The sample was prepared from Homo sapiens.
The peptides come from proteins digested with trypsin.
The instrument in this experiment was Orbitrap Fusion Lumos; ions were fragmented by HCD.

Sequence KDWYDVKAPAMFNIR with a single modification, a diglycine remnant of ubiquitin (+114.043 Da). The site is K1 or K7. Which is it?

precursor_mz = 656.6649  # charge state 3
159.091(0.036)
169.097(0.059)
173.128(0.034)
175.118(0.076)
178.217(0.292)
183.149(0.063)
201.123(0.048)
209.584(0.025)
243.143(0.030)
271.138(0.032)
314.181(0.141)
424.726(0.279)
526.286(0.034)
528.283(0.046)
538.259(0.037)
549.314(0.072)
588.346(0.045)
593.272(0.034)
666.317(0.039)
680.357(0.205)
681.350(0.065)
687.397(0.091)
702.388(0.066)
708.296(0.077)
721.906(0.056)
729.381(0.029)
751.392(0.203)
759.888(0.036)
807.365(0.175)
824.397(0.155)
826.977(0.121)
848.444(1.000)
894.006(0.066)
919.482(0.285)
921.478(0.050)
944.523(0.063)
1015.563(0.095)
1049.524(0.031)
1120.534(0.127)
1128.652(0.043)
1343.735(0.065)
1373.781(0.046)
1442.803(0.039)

Fits K7, not K1: b4 at 593.272, b5 at 708.296 and b6 at 807.365. Localized to K7: KDWYDVK(+114.04)APAMFNIR.

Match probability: 0.99
Fragment matches:
848.444  y7
919.482  y8
424.726  y7(2+)
680.357  y5
751.392  y6
807.365  b6
314.181  internal K(+114.04)A
1120.534  b8
708.296  b5
175.118  y1
549.314  y4
169.097  internal AP
159.091  immonium W
593.272  b4